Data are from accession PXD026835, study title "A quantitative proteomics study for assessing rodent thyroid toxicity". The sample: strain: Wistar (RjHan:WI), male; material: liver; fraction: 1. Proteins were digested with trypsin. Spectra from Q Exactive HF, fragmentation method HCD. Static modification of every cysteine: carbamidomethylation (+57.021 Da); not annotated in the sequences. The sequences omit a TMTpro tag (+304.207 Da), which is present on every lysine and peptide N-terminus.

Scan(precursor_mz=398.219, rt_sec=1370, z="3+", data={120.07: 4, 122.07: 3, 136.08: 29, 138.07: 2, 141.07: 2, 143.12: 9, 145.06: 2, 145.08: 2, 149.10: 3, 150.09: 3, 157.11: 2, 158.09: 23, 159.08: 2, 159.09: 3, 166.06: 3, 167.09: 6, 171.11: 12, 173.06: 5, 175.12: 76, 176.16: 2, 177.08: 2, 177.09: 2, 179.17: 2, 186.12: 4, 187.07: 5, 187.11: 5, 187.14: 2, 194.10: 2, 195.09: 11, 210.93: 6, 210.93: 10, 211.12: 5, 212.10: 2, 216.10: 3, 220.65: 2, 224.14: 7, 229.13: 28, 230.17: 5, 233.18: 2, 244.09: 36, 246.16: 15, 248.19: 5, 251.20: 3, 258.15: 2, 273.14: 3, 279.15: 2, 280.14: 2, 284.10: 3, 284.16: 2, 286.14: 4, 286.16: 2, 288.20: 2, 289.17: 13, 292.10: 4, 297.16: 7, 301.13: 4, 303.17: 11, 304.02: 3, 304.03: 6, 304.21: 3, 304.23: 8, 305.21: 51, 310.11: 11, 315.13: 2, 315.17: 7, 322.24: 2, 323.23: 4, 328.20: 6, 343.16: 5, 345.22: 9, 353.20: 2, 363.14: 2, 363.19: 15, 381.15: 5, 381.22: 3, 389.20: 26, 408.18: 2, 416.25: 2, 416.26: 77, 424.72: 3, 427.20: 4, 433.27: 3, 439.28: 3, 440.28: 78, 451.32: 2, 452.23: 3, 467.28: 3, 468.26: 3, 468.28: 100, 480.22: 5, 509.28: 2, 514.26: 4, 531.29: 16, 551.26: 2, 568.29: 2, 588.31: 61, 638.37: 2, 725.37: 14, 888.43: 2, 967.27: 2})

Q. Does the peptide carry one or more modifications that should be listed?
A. No, there is none to report.

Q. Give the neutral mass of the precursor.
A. Computed: 1191.635 Da. Method: (m/z − 1.00728) × 3.

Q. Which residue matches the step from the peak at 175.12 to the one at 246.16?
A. The step is 71.04; alanine (A) has residue mass 71.04 and matches it.

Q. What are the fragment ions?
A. y(1) 175.12, y(2) 246.16, y(3) 345.22, y(4) 416.26, y(5) 531.29, y(6) 588.31, y(7) 725.37, y(7)++ 363.19, b(1) 468.28, b(2)++ 303.17, b(4)++ 389.20, b(5)++ 424.72, y(1)-H2O 157.11, y(1)-NH3 158.09, y(2)-NH3 229.13, y(3)-NH3 328.20, y(5)-NH3 514.26, a(1) 440.28, AV-CO internal 143.12, GD-CO internal 145.06, DA-CO internal 159.08, HG-CO internal 167.09, AV internal 171.11, GD internal 173.06, DA internal 187.07, HG internal 195.09, GDA internal 244.09, DAV internal 286.14, HGD internal 310.11, GDAV internal 343.16, HGDA internal 381.15, imm(Y) 136.08, cleaved tag 305.21

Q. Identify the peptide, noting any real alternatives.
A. {"YHGDAVAR": 0.99}

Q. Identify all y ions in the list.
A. y1, y2, y3, y4, y5, y6 and y7.

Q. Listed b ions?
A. b1, b2, b4 and b5.